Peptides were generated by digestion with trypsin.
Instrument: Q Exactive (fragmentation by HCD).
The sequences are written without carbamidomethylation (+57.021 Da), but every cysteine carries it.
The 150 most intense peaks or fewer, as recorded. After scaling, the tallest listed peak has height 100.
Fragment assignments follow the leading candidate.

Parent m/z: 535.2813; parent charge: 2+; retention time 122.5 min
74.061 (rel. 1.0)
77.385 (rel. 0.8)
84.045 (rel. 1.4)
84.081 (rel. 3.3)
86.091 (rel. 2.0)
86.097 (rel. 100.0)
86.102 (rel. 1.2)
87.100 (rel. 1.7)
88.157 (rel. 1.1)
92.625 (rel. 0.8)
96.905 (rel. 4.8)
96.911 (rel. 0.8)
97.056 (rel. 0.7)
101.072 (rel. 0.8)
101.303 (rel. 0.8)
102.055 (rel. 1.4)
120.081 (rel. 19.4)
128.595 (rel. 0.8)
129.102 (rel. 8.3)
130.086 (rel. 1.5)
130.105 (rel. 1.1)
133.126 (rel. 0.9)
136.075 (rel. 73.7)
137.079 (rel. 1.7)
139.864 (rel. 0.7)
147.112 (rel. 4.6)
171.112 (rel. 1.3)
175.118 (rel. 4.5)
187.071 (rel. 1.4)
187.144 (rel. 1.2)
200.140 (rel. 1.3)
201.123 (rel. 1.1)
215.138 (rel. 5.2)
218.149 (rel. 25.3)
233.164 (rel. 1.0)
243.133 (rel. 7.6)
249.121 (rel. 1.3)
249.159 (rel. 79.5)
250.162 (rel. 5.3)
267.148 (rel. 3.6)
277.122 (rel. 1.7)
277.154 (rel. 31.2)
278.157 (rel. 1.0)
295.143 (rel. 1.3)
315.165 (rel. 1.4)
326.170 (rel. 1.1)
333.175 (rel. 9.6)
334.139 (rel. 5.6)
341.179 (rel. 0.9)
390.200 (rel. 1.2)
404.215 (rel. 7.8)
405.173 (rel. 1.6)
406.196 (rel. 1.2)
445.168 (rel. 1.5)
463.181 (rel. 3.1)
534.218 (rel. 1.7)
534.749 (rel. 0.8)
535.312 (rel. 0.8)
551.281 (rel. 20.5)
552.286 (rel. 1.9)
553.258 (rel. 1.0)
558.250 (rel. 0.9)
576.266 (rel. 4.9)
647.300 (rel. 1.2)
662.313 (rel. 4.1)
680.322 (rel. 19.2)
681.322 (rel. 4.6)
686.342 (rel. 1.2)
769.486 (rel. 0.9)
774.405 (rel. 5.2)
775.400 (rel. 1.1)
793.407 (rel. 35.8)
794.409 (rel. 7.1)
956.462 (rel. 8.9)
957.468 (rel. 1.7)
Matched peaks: 84.045: immonium E-H2O; 84.081: immonium K-NH3; 86.097: immonium L/I; 87.100: immonium L/I iso1; 102.055: immonium E; 120.081: immonium F; 129.102: y1-H2O; 130.086: y1-NH3; 130.105: y1-H2O iso1; 136.075: immonium Y; 137.079: immonium Y iso1; 147.112: y1; 187.071: int. AD; 200.140: y2-H2O; 201.123: y2-NH3; 215.138: int. IE-CO; 218.149: y2; 243.133: int. IE; 249.159: a2; 250.162: a2 iso1; 277.154: b2; 278.157: b2 iso1; 315.165: y3-H2O; 333.175: y3; 334.139: int. FAD; 390.200: int. IEF; 404.215: y4; 405.173: int. FADA; 406.196: int. YIE; 463.181: int. EFAD; 551.281: y5; 552.286: y5 iso1; 662.313: y6-H2O; 680.322: y6; 681.322: y6 iso1; 793.407: y7; 794.409: y7 iso1; 956.462: y8; 957.468: y8 iso1
Ranked matches: {"IYIEFADAK": 0.99}
Modified residues: none
Mass error: -1.0 ppm
Bonds covered: 8 of 8
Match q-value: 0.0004
Neutral mass: 1068.548 Da
Residues the ladder does not order: none